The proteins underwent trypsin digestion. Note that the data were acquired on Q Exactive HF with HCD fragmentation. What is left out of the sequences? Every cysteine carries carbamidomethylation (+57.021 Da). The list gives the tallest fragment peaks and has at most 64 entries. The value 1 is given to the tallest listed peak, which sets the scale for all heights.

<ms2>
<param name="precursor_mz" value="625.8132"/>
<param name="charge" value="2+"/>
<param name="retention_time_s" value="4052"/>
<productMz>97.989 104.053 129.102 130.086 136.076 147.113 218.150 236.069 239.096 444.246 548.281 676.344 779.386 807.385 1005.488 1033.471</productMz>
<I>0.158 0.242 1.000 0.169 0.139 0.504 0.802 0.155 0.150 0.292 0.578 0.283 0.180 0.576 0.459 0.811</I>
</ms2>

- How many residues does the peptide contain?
  Its length is 10 residues.

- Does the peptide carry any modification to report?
  No, there is none to report.

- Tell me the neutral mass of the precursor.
  The calculation (m/z − 1.00728) × 2 returns 1249.612 Da.

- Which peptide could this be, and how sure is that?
  RIYDQMPEAK
Match probability: 0.99
Other contenders: none

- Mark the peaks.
  104.05 imm. M | 129.10 y1-H2O | 130.09 y1-NH3 | 136.08 imm. Y | 147.11 y1 | 218.15 y2 | 444.25 y4 | 548.28 b4 | 676.34 b5 | 779.39 a6 | 807.39 b6 | 1005.49 a8 | 1033.47 b8